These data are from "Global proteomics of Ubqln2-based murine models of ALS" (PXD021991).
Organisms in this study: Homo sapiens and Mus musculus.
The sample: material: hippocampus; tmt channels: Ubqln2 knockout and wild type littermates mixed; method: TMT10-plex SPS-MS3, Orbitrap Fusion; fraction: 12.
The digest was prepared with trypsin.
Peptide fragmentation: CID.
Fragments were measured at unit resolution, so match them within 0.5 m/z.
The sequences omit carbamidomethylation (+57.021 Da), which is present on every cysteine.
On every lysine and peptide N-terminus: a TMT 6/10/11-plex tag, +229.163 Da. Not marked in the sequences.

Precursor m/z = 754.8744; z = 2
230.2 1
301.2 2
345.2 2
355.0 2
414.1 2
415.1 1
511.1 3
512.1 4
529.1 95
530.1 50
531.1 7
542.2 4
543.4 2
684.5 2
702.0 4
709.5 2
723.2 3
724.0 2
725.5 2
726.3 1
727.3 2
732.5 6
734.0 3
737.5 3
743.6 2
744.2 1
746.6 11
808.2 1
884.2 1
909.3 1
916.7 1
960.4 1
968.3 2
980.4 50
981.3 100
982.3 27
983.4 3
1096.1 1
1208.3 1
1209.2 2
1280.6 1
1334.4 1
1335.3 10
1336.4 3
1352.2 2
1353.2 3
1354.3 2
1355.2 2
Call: ALQCYDPAADR
Confidence: 0.90
Alternatives: none in contention
Theoretical neutral mass: 1507.7292 Da
Precursor error: +3.3 ppm
Share of listed intensity explained: 40%
Protein match: Kelch-like protein 26 (Klhl26, Q8BGY4)
Protein positions: 468-478
Observed mass: 1507.734 Da
Order not shown by the fragments: A1-Q3, Y5-D6, P7-R11
Peak identities:
y5: 529.1
b3 +ALQ: 542.2
b4 +C: 702.0
b6 +YD: 980.4
y5-18: 511.1
y5-17: 512.1
prec-17(2+): 746.6
b3+i: 543.4